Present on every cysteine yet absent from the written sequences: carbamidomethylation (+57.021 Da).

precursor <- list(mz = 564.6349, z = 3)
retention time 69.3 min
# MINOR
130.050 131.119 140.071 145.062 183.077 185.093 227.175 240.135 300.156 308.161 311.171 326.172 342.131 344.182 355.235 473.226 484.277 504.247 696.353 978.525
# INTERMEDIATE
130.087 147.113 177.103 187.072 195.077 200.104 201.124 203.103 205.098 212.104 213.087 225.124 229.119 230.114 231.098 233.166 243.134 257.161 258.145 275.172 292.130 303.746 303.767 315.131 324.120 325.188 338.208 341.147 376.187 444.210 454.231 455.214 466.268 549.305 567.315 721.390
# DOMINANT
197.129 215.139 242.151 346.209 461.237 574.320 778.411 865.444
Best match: ELLQTELSGFLDAQK
How sure: 0.99
Modifications: none
Formula: C75H122N18O26
Calculated mass: 1690.8778 Da
Share of listed intensity explained: 79%
From protein: Protein S100-A1 (S100A1, F6UNB9)
Species: Equus caballus
Fragment matches: 147.113 y_1, 275.172 y_2, 346.209 y_3, 461.237 y_4, 574.320 y_5, 721.390 y_6, 778.411 y_7, 865.444 y_8, 978.525 y_9, 243.134 b_2, 484.277 b_4, 130.087 y_1-NH3, 257.161 y_2-H2O, 258.145 y_2-NH3, 444.210 y_4-NH3, 225.124 b_2-H2O, 338.208 b_3-H2O, 466.268 b_4-H2O, 567.315 b_5-H2O, 696.353 b_6-H2O, 215.139 a_2, 145.062 int. SG, 177.103 int. GF-CO, 187.072 int. DA, 200.104 int. AQ, 201.124 int. LS, 203.103 int. TE-CO, 205.098 int. GF, 212.104 int. QT-H2O, 213.087 int. TE-H2O, 227.175 int. LL, 229.119 int. LD, 230.114 int. QT, 231.098 int. TE, 242.151 int. LQ, 292.130 int. SGF, 300.156 int. LDA, 315.131 int. DAQ, 326.172 int. TEL-H2O, 344.182 int. TEL, 355.235 int. LLQ, 376.187 int. FLD

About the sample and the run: Organism(s): Equus caballus. Sample conditions: material: dental pulp of cheek tooth; extract: guanidine hydrochloride extract. The peptides result from digestion with trypsin. Instrument | Q Exactive HF.